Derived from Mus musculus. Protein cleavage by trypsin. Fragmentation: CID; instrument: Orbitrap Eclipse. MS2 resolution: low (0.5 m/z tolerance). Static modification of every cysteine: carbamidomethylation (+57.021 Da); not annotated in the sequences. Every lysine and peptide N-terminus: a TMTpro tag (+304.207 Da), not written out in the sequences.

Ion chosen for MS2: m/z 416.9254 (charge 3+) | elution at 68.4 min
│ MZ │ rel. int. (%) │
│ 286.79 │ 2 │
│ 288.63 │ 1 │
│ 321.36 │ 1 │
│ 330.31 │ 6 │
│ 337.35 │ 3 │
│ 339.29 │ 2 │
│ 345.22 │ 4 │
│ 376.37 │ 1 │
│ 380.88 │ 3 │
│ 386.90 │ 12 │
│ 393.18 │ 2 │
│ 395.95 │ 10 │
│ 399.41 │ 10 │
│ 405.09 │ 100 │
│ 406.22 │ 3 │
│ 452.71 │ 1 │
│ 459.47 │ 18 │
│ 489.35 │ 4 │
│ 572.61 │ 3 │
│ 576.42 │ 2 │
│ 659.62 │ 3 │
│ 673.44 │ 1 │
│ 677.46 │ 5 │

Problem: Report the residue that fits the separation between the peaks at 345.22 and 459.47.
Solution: gap=114.25; residue=asparagine (N); residue mass=114.04

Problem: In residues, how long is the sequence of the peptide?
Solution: Its length is 9 residues.

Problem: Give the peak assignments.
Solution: 345.22 [y3 +GLR], 459.47 [y4 +N], 673.44 [y6 +TL], 337.35 [y6 2+], 380.88 [y7 2+ +S], 489.35 [b2 +AI], 576.42 [b3 +S], 677.46 [b4 +T], 395.95 [b5 2+ +L], 330.31 [b4-H2O 2+], 386.90 [b5-H2O 2+]

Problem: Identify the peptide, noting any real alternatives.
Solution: {"AISTLNGLR": 0.99}

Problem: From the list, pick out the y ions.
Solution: y3, y4, y6 and y7.

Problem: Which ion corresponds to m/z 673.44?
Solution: m/z 673.44 corresponds to y6, i.e. the last 6 residues (TLNGLR), charge 1+.

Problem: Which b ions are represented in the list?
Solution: b2, b3, b4 and b5.

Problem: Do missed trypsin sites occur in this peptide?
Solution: No site was missed.